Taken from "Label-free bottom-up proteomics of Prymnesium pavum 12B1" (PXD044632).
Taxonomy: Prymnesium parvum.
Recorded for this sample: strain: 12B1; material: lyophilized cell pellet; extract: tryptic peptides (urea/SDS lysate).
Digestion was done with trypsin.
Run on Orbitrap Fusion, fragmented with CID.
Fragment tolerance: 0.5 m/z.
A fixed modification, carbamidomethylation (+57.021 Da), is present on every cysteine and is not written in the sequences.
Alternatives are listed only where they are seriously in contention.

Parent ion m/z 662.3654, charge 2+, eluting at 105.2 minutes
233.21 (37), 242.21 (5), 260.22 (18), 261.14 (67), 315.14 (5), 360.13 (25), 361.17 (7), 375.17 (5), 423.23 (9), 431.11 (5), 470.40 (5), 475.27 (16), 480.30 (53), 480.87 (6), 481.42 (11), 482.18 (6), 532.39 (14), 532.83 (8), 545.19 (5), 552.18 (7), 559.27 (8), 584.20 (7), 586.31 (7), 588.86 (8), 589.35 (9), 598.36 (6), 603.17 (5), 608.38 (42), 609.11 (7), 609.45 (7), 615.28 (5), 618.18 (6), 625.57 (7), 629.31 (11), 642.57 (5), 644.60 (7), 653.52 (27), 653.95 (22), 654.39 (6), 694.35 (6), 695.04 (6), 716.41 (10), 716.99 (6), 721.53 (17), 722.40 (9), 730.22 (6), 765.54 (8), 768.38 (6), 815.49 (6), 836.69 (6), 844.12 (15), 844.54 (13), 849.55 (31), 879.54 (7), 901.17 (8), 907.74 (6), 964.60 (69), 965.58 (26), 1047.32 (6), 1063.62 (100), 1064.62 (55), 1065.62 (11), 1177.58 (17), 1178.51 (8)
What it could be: {"FLVDQLQGYLK": 0.99}
Calculated mass: 1322.7234 Da
Protein's organism: Prymnesium parvum
Residues the ladder does not order: none
Peak assignments:
233.21: a2
242.21: y2-H2O
260.22: y2
261.14: b2
360.13: b3
361.17: b3 isotope
423.23: y3
475.27: b4
480.30: y4
532.39: y9++
586.31: b5-NH3
588.86: y10++
603.17: b5
608.38: y5
653.52: precursor-H2O++
716.41: b6
721.53: y6
722.40: y6 isotope
844.54: b7
849.55: y7
964.60: y8
965.58: y8 isotope
1063.62: y9
1177.58: b10
1178.51: b10 isotope